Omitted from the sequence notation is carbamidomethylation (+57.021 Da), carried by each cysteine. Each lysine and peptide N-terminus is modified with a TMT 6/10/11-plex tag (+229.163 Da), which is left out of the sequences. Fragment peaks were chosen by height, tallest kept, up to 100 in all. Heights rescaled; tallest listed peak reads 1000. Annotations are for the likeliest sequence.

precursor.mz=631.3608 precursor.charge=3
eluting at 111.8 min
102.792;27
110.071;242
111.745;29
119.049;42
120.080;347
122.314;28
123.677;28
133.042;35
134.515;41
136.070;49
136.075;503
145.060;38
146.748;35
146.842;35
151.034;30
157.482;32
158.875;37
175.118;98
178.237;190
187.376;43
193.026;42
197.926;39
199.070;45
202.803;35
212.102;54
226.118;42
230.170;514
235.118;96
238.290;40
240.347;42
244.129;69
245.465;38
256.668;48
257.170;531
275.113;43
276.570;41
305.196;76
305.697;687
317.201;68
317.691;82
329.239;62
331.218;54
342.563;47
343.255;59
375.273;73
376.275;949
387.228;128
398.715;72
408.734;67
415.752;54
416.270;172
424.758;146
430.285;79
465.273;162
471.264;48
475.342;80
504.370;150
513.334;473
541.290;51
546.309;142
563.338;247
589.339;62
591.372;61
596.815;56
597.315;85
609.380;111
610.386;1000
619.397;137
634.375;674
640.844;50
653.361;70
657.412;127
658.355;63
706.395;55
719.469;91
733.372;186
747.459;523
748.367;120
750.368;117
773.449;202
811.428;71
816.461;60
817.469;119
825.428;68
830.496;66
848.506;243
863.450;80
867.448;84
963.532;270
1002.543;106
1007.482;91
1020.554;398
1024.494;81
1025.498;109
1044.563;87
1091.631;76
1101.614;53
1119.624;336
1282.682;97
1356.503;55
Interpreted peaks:
376.275 → y1 +K
513.334 → y2 +H
257.170 → y2 2+
610.386 → y3 +P
305.697 → y3 2+
773.449 → y4 +Y
387.228 → y4 2+
465.273 → y6 2+ +GV
1044.563 → y7 +N[+0.9840]
317.201 → b1 +S
416.270 → b2 +V
563.338 → b3 +F
634.375 → b4 +A
747.459 → b5 +L
848.506 → b6 +T
963.532 → b7 +N[+0.9840]
1020.554 → b8 +G
1119.624 → b9 +V
1282.682 → b10 +Y
830.496 → b6-H2O
1002.543 → b8-H2O
1101.614 → b9-H2O
719.469 → a5
1091.631 → a9
235.118 → int PH
110.071 → Imm-H
120.080 → Imm-F
136.075 → Imm-Y
230.170 → whole tag
First choice: SVFALTN[+0.9840]GVYPHK
Confidence: 0.99
Molecular formula: C83[13C]8H140N18[15N]2O23 | Mass error: -0.2 ppm | Intensity explained: 66% | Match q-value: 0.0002 | Species: Felis catus | Order not shown by the fragments: none

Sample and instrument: Sample organism: Felis catus. Sample details: material: kidney medulla. Proteins were cut into peptides with trypsin. The instrument was Orbitrap Fusion Lumos.